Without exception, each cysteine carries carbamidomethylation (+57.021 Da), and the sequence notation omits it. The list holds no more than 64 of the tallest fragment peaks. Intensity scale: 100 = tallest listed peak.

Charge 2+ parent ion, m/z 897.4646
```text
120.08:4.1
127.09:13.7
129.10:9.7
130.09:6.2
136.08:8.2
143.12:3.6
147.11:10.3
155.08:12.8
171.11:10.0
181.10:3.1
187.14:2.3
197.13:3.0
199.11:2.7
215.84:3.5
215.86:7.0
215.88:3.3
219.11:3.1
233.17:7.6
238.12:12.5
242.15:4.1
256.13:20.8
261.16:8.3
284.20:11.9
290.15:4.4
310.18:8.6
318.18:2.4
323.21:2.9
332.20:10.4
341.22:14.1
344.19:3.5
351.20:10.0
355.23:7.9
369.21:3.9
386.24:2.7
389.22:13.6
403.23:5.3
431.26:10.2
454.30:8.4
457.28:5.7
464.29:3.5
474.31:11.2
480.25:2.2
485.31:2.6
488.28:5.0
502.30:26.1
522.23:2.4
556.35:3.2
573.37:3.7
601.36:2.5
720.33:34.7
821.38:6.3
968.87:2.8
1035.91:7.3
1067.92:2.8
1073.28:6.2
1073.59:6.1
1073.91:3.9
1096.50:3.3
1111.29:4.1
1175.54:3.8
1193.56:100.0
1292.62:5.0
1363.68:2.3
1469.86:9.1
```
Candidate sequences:
#1 AVLFAVPGAFTPTCSQK, probability 99%
Mods: only the fixed ones | Explained intensity: 61% | From protein: Glutaredoxin-dependent peroxiredoxin (LOC100844889, I1HY81) | Organism: Brachypodium distachyon
Ion assignments: y1 at 147.11, y4 at 522.23, y6 at 720.33, y7 at 821.38, y10 at 1096.50, y11 at 1193.56, y12 at 1292.62, b2 at 171.11, b3 at 284.20, b4 at 431.26, b5 at 502.30, b6 at 601.36, y1-H2O at 129.10, y1-NH3 at 130.09, y3-H2O at 344.19, y11-H2O at 1175.54, a2 at 143.12, a5 at 474.31, a6 at 573.37, internal PG-CO at 127.09, internal PG at 155.08, internal TP-H2O at 181.10, internal VP at 197.13, internal TP at 199.11, internal FA at 219.11, internal LF-CO at 233.17, internal LF at 261.16, internal FAV at 318.18, internal LFA at 332.20, imm F at 120.08

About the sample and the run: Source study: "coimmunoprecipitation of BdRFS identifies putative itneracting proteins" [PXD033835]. Sample source (organism): Brachypodium distachyon. The sample: material: leaf; health: healthy; extract: co-immunoprecipitation eluate, in-gel trypsin digest. Protease for the digest: trypsin. MS instrument: Q Exactive HF. The peak lists were processed by MaxQuant, which moves fragments of known charge to their 1+ m/z.